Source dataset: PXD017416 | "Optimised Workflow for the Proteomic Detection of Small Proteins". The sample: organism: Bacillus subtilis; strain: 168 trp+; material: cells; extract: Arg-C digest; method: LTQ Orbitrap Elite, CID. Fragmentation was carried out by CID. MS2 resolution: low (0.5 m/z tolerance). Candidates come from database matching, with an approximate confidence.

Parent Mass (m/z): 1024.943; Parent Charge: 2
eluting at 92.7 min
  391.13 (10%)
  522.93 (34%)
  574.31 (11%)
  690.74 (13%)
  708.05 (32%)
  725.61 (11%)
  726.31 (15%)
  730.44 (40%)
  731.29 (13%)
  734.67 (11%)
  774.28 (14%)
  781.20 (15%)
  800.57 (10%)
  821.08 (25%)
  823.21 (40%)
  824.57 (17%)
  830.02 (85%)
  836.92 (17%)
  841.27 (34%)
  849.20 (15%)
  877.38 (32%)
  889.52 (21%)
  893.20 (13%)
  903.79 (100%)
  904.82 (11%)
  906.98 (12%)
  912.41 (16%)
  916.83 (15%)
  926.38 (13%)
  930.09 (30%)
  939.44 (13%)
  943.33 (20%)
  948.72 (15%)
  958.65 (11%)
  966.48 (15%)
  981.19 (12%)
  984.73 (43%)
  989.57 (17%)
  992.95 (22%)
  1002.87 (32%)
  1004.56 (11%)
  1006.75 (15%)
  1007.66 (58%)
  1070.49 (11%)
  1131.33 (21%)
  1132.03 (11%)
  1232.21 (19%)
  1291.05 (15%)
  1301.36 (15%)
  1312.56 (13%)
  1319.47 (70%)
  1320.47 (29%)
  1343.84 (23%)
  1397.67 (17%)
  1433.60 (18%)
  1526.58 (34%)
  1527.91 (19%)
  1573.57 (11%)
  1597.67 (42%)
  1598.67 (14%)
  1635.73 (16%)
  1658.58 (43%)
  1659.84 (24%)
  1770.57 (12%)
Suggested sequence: NEFPEISTTSKYEANM[+15.9949]GD
Assignment confidence: 99%
PTMs: oxidation on M16 | Matched intensity: 38% | Neutral mass: 2047.871 Da | Termini: one end was not made by the enzyme | Residues the ladder does not order: N1-E2, E5-I6, S7-T8, T9-S10, K11-Y12, N15-M16, G17-D18
Peak annotations: 391.13 b3, 522.93 y5, 781.20 y14++, 830.02 y15++, 903.79 y16++, 930.09 b16++, 943.33 y8, 1131.33 y10, 1319.47 y12, 1320.47 y12 13C, 1397.67 b12, 1526.58 b13, 1597.67 b14, 1598.67 b14 13C, 1658.58 y15